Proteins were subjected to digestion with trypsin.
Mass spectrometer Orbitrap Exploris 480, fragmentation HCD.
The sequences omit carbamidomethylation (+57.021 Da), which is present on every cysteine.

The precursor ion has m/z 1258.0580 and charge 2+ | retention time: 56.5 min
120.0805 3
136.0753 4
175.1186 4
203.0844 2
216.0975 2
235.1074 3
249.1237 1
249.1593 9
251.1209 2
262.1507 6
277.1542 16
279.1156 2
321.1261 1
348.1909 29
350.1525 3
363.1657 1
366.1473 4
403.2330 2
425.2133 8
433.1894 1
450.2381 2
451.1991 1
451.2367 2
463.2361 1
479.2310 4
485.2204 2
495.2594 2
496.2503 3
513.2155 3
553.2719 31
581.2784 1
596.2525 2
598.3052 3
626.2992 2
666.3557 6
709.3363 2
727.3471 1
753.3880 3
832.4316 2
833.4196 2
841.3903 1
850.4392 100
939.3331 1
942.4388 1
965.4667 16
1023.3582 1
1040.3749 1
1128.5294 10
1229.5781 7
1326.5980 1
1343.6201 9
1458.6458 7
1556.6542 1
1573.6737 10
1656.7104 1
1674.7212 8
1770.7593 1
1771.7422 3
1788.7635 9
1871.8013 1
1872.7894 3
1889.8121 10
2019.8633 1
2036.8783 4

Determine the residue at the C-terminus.
Residue: arginine (R).

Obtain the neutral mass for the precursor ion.
Neutral mass = 2 × (m/z − 1.00728) = 2514.101 Da.

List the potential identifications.
IYAMFTNTDDNTYDPSIGAYSR (prob. 99%)

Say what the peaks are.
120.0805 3 immonium F
136.0753 4 immonium Y
175.1186 4 y1+
203.0844 2 int. AM
216.0975 2 int. TN
235.1074 3 int. YA
249.1237 1 int. FT
249.1593 9 a2+
251.1209 2 int. MF-CO
262.1507 6 y2+
277.1542 16 b2+
279.1156 2 int. MF
321.1261 1 ?
348.1909 29 b3+
350.1525 3 int. AMF
363.1657 1 int. FTN
366.1473 4 int. YAM
403.2330 2 ?
425.2133 8 y3+
433.1894 1 ?
450.2381 2 ?
451.1991 1 int. AMFT
451.2367 2 a4+
463.2361 1 ?
479.2310 4 b4+
485.2204 2 ?
495.2594 2 ?
496.2503 3 y4+
513.2155 3 int. YAMF
553.2719 31 y5+
581.2784 1 ?
596.2525 2 ?
598.3052 3 a5+
626.2992 2 b5+
666.3557 6 y6+
709.3363 2 b6-H2O+
727.3471 1 b6+
753.3880 3 y7+
832.4316 2 y8-H2O+
833.4196 2 y8-NH3+
841.3903 1 b7+
850.4392 100 y8+
939.3331 1 ?
942.4388 1 b8+
965.4667 16 y9+
1023.3582 1 ?
1040.3749 1 ?
1128.5294 10 y10+
1229.5781 7 y11+
1326.5980 1 y12-NH3+
1343.6201 9 y12+
1458.6458 7 y13+
1556.6542 1 y14-NH3+
1573.6737 10 y14+
1656.7104 1 y15-H2O+
1674.7212 8 y15+
1770.7593 1 y16-H2O+
1771.7422 3 y16-NH3+
1788.7635 9 y16+
1871.8013 1 y17-H2O+
1872.7894 3 y17-NH3+
1889.8121 10 y17+
2019.8633 1 b18+
2036.8783 4 y18+

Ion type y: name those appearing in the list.
y1, y2, y3, y4, y5, y6, y7, y8, y9, y10, y11, y12, y13, y14, y15, y16, y17 and y18.

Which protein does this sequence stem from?
Cupin type-1 domain-containing protein (LOC100813415, I1LHP6, Glycine max), residues 148 to 169 (other genes whose proteins hold it: 1).

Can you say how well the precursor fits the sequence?
Taking 1258.0577 as the calculated m/z, the error equals +0.2 ppm.